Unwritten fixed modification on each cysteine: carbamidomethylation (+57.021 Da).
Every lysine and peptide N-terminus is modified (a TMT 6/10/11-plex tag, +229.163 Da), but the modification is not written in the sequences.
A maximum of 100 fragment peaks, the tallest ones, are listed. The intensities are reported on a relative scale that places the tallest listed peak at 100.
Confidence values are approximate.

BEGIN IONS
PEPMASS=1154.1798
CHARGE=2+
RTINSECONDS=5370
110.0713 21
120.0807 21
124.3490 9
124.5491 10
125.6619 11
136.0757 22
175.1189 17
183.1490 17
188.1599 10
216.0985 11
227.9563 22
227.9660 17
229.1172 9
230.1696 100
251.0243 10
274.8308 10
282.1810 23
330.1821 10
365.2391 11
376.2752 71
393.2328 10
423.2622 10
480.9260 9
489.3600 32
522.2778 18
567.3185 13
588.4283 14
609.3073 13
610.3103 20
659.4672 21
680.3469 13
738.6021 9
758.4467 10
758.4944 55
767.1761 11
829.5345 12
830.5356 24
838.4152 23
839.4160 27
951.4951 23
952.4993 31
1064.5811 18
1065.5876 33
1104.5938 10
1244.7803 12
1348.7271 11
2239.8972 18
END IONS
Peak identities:
m/z 136.0757: immonium Y
m/z 216.0985: internal SAG
m/z 230.1696: cleaved tag
m/z 282.1810: internal LAP
m/z 365.2391: a1
m/z 376.2752: y1
m/z 393.2328: b1
m/z 489.3600: y2
m/z 522.2778: b2
m/z 609.3073: b3
m/z 680.3469: b4
m/z 758.4944: y5
m/z 829.5345: y6
m/z 838.4152: b6
m/z 951.4951: b7
m/z 1064.5811: b8
Assignment: YESAGTLITLSLAPTAIK
Probability correct: 99%
Chemical formula: C100[13C]8H181N21[15N]2O31
Calculated mass: 2306.3503 Da
Precursor mass error: -2.3 ppm
Matched intensity: 49%
Cleavages seen: 11 of 17
Protein: Coatomer subunit beta (betaCOP, P45437)
Position in protein: 260-277
Order taken from the database: G5-T6, T9-L12, P14-A16

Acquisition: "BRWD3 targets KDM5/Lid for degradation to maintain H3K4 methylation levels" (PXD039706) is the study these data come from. Organism(s): Drosophila melanogaster. The sample: material: embryos; time: 18-24 h after egg laying; extract: anti-HA immunoprecipitation; mixed conditions: BRWD3-HA IP and Oregon-R control IP, 3 replicates each. Proteolysis: trypsin. MS instrument: Orbitrap Fusion | fragmentation: HCD.